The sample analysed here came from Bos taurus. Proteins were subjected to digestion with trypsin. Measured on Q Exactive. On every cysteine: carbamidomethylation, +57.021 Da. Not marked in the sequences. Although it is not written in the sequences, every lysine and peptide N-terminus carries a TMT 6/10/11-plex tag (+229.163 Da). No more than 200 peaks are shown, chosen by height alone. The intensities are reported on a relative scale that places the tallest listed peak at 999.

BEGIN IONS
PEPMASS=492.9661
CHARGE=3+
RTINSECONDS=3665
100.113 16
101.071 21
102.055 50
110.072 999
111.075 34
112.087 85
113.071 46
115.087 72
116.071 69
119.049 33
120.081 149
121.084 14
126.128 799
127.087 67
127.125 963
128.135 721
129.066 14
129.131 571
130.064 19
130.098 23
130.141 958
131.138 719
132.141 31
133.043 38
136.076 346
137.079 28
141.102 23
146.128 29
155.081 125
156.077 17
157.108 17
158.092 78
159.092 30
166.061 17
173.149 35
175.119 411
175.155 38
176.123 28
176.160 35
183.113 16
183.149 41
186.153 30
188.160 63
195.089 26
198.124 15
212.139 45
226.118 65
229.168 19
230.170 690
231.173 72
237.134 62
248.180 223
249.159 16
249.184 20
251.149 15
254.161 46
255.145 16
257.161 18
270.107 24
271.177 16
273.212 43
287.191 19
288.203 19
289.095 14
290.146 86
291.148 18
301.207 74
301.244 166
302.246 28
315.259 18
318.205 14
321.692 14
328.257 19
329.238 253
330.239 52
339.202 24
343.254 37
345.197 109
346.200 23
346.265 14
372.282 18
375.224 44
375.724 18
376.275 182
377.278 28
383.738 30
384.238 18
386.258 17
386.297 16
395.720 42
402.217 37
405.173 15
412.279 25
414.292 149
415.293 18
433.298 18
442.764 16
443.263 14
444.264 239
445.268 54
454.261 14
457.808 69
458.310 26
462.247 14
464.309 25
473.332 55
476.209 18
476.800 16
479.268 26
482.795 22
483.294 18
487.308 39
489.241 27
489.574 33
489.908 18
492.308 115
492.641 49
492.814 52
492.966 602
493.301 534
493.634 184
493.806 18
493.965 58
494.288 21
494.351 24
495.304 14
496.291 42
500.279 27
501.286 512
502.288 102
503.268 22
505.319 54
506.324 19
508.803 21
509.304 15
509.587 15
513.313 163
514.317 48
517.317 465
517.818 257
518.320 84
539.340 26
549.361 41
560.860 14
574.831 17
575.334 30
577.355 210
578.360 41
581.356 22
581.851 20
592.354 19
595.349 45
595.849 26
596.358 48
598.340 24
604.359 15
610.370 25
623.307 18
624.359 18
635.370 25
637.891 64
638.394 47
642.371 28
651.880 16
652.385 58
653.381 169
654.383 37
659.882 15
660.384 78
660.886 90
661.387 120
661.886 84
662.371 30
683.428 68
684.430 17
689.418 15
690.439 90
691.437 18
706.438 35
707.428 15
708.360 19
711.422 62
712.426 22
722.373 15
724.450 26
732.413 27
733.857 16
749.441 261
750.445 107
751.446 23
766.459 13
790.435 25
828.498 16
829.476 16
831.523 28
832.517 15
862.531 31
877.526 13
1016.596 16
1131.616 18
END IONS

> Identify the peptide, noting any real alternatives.
VDGPLPRPQLR
Confidence: 99%

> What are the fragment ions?
175.12 -> y1; 288.20 -> y2; 513.31 -> y4; 257.16 -> y4++; 383.74 -> y6++; 517.32 -> y9++; 574.83 -> y10++; 329.24 -> b1; 444.26 -> b2; 501.29 -> b3; 598.34 -> b4; 711.42 -> b5; 482.80 -> b7++; 595.35 -> b9++; 157.11 -> y1-H2O; 158.09 -> y1-NH3; 271.18 -> y2-NH3; 495.30 -> y4-H2O; 496.29 -> y4-NH3; 652.39 -> y5-NH3; 749.44 -> y6-NH3; 375.22 -> y6-NH3++; 862.53 -> y7-NH3; 1016.60 -> y9-NH3; 508.80 -> y9-NH3++; 1131.62 -> y10-NH3; 301.24 -> a1; 683.43 -> a5; 492.97 -> prec+++; 270.11 -> internal DGP; 339.20 -> internal PQL; 592.35 -> internal PRPQL; 101.07 -> imm. Q; 112.09 -> imm. R-NH3; 230.17 -> intact tag; 126.13 -> tag reporter; 127.13 -> tag reporter; 128.14 -> tag reporter; 129.13 -> tag reporter; 130.14 -> tag reporter; 131.14 -> tag reporter; 132.14 -> tag reporter M+1; 176.12 -> y1 M+1; 231.17 -> intact tag M+1; 302.25 -> a1 M+1; 330.24 -> b1 M+1; 375.72 -> y6-NH3++ M+1; 384.24 -> y6++ M+1; 445.27 -> b2 M+1; 483.29 -> b7++ M+1; 493.30 -> prec+++ M+1; 493.63 -> prec+++ M+2; 493.97 -> prec+++ M+3; 502.29 -> b3 M+1; 509.30 -> y9-NH3++ M+1; 514.32 -> y4 M+1; 517.82 -> y9++ M+1; 518.32 -> y9++ M+2; 595.85 -> b9++ M+1; 684.43 -> a5 M+1; 712.43 -> b5 M+1; 750.45 -> y6-NH3 M+1; 751.45 -> y6-NH3 M+2

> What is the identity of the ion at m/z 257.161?
For m/z 257.161, the assignment is y4++: the last 4 residues (PQLR), charge 2+.

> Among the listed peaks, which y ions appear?
y1, y2, y4, y6, y9 and y10.

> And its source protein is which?
Alpha-1B-glycoprotein (A1BG, Q2KJF1), residues 404 to 414.

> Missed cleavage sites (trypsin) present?
It has none.